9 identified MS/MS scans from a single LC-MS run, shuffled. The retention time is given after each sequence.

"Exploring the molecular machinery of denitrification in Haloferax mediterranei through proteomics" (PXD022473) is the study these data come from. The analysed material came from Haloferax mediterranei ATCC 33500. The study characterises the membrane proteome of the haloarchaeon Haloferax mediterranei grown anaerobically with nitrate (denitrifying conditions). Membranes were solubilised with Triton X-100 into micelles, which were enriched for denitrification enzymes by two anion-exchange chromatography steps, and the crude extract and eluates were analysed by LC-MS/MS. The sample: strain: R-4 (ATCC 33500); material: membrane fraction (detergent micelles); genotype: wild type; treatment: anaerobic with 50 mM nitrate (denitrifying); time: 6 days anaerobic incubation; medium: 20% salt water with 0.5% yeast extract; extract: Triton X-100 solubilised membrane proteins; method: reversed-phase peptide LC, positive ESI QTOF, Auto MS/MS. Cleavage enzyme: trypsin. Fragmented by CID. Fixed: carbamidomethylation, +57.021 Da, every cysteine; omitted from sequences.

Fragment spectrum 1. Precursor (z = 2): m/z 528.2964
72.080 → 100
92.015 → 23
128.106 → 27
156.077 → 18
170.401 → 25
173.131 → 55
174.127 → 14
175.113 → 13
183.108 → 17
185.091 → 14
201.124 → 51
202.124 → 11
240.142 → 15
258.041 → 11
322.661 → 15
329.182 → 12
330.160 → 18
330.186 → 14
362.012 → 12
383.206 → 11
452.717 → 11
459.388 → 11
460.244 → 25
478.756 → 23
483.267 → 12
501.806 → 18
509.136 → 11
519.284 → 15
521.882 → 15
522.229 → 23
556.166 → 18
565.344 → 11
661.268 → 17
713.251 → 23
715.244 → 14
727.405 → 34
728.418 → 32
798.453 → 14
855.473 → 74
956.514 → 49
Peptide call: VTGAYYLIR (0.98)
Interpreted peaks:
m/z 72.080: Imm-V
m/z 173.131: a2
m/z 201.124: b2
m/z 329.182: b4
m/z 478.756: y8++
m/z 519.284: precursor-H2O++
m/z 727.405: y5
m/z 798.453: y6
m/z 855.473: y7
m/z 956.514: y8
Recorded at 56.8 min

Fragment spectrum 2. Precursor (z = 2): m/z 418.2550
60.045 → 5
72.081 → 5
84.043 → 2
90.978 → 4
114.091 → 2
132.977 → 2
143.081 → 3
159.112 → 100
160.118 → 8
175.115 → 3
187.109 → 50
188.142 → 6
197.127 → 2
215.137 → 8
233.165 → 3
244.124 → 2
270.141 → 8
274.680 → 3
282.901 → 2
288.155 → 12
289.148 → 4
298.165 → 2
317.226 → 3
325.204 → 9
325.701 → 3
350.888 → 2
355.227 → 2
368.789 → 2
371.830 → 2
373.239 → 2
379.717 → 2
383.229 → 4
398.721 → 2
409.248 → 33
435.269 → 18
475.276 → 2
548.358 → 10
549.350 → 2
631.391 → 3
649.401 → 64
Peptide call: SVTLFLR (0.85)
Interpreted peaks:
m/z 60.045: a1
m/z 72.081: Imm-V
m/z 159.112: a2
m/z 187.109: b2
m/z 197.127: internal TL-H2O
m/z 215.137: internal TL
m/z 270.141: b3-H2O
m/z 274.680: y4++
m/z 288.155: b3
m/z 325.204: y5++
m/z 383.229: b4-H2O
m/z 409.248: precursor-H2O++
m/z 435.269: y3
m/z 548.358: y4
m/z 631.391: y5-H2O
m/z 649.401: y5
Recorded at 63.7 min

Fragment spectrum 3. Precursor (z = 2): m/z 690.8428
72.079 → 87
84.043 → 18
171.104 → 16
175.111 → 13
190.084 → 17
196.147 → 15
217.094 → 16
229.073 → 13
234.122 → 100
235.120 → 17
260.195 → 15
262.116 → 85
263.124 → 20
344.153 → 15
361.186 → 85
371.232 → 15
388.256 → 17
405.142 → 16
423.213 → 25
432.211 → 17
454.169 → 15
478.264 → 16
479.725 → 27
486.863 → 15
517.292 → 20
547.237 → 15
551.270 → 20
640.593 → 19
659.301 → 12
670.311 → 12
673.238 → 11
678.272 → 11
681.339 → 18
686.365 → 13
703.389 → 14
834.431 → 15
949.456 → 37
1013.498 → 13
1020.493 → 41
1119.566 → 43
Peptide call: NFVADMSVEQLK (0.99)
Interpreted peaks:
m/z 72.079: Imm-V
m/z 84.043: Imm-E-H2O
m/z 234.122: a2
m/z 260.195: y2
m/z 262.116: b2
m/z 344.153: b3-NH3
m/z 361.186: b3
m/z 371.232: y3-NH3
m/z 388.256: y3
m/z 405.142: internal ADMS
m/z 517.292: y4
m/z 547.237: b5
m/z 551.270: y10-H2O++
m/z 686.365: y6-NH3
m/z 703.389: y6
m/z 834.431: y7
m/z 949.456: y8
m/z 1020.493: y9
m/z 1119.566: y10
Recorded at 67.4 min

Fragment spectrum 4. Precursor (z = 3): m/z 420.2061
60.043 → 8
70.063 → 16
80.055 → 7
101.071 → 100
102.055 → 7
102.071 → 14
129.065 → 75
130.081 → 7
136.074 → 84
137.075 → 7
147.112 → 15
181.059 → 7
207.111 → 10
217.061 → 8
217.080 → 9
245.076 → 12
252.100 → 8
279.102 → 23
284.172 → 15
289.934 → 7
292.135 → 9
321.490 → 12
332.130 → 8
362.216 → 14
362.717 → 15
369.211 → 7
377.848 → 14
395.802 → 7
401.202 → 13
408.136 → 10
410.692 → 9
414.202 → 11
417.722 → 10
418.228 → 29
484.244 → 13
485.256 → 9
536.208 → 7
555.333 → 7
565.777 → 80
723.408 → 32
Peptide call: GAYDEPASIAHK (0.99)
Interpreted peaks:
m/z 70.063: Imm-P
m/z 101.071: a2
m/z 102.055: Imm-E
m/z 129.065: b2
m/z 136.074: Imm-Y
m/z 147.112: y1
m/z 217.080: internal DE-CO
m/z 245.076: internal DE
m/z 284.172: y2
m/z 362.216: y7++
m/z 369.211: internal PASI
m/z 401.202: y11+++
m/z 408.136: internal YDE
m/z 414.202: precursor-H2O+++
m/z 417.722: y8-H2O++
m/z 484.244: y9++
m/z 536.208: b5
m/z 555.333: y5
m/z 565.777: y10++
m/z 723.408: y7
Recorded at 27.6 min

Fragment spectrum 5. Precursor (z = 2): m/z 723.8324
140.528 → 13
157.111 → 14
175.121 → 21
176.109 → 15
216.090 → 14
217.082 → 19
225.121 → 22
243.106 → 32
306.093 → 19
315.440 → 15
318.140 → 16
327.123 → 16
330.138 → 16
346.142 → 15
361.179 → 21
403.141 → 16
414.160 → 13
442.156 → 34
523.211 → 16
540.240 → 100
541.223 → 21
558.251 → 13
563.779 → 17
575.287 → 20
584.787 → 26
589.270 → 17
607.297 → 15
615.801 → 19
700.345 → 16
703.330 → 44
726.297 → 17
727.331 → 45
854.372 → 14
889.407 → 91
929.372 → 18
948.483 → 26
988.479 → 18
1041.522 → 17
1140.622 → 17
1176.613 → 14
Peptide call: ESGANVWQDVADR (0.99)
Interpreted peaks:
m/z 175.121: y1
m/z 217.082: b2
m/z 330.138: internal SGAN
m/z 361.179: y3
m/z 442.156: b5-NH3
m/z 540.240: b6-H2O
m/z 541.223: b6-NH3
m/z 558.251: b6
m/z 575.287: y5
m/z 615.801: y11++
m/z 703.330: y6
m/z 854.372: b8-H2O
m/z 889.407: y7
m/z 988.479: y8
Recorded at 54.5 min

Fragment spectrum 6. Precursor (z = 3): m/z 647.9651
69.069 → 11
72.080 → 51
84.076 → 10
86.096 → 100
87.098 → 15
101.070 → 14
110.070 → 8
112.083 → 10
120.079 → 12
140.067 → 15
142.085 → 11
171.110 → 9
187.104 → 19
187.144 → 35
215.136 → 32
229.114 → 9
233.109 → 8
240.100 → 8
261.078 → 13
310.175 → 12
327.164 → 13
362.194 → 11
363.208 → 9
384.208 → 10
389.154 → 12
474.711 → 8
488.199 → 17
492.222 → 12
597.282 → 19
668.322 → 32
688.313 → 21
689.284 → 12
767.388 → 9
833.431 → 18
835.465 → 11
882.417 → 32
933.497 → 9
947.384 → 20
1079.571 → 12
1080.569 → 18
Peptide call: MEQWLSDGIDVAGETYK (0.99)
Interpreted peaks:
m/z 72.080: Imm-V
m/z 86.096: Imm-L/I
m/z 87.098: Imm-L/I isotope
m/z 101.070: Imm-Q
m/z 171.110: internal GI
m/z 310.175: y2
m/z 384.208: y7++
m/z 389.154: b3
m/z 597.282: y5
m/z 668.322: y6
m/z 688.313: b5
m/z 767.388: y7
m/z 882.417: y8
m/z 947.384: b8
Recorded at 79.4 min

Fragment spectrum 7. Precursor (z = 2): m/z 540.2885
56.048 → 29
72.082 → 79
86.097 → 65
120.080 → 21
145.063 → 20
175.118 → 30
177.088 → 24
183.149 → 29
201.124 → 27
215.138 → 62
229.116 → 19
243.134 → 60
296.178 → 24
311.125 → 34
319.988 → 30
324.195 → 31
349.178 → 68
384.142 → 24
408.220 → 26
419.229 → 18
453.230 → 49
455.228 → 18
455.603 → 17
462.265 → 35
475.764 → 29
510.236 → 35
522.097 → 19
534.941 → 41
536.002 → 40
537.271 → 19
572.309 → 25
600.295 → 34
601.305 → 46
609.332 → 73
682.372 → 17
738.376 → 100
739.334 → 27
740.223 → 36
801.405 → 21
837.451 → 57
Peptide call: ELVEFLSSR (0.99)
Interpreted peaks:
m/z 72.082: Imm-V
m/z 86.097: Imm-L/I
m/z 120.080: Imm-F
m/z 175.118: y1
m/z 201.124: internal LS
m/z 215.138: a2
m/z 229.116: internal VE
m/z 243.134: b2
m/z 324.195: b3-H2O
m/z 349.178: y3
m/z 419.229: y7++
m/z 453.230: b4-H2O
m/z 462.265: y4
m/z 475.764: y8++
m/z 600.295: b5-H2O
m/z 609.332: y5
m/z 738.376: y6
m/z 837.451: y7
Recorded at 65.8 min

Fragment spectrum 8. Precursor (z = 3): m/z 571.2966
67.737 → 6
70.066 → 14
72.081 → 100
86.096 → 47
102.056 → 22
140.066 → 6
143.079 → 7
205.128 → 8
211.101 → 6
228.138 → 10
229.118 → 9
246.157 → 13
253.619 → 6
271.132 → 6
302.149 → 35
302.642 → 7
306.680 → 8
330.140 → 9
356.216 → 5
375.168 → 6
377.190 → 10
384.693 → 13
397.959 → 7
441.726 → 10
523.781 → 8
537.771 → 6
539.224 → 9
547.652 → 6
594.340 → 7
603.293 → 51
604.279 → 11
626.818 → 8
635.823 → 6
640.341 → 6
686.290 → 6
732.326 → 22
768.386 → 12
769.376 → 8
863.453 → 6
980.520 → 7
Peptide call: INSQPVELVEPEMAR (0.90)
Interpreted peaks:
m/z 70.066: Imm-P
m/z 72.081: Imm-V
m/z 86.096: Imm-L/I
m/z 102.056: Imm-E
m/z 228.138: b2
m/z 229.118: internal VE
m/z 246.157: y2
m/z 253.619: y4++
m/z 302.149: y5++
m/z 330.140: internal NSQ
m/z 377.190: y3
m/z 603.293: y5
m/z 626.818: y11-NH3++
m/z 732.326: y6
m/z 768.386: b7
m/z 863.453: b8-H2O
Recorded at 65.1 min

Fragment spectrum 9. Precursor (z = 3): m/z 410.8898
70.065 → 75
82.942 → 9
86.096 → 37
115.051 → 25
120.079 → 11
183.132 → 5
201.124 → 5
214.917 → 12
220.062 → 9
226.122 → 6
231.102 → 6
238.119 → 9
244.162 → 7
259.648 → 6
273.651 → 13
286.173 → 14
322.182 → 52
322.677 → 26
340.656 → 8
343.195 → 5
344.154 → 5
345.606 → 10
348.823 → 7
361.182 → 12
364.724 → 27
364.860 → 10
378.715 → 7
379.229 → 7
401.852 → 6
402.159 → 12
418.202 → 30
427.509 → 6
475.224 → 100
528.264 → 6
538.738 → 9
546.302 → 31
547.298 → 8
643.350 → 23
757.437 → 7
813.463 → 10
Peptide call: FRLEPLGGGER (0.99)
Interpreted peaks:
m/z 70.065: Imm-P
m/z 86.096: Imm-L/I
m/z 115.051: internal GG
m/z 120.079: Imm-F
m/z 238.119: y5++
m/z 273.651: b4++
m/z 322.182: b5++
m/z 344.154: y3-NH3
m/z 361.182: y3
m/z 418.202: y4
m/z 475.224: y5
m/z 546.302: b4
m/z 643.350: b5
m/z 813.463: b7
Recorded at 51.8 min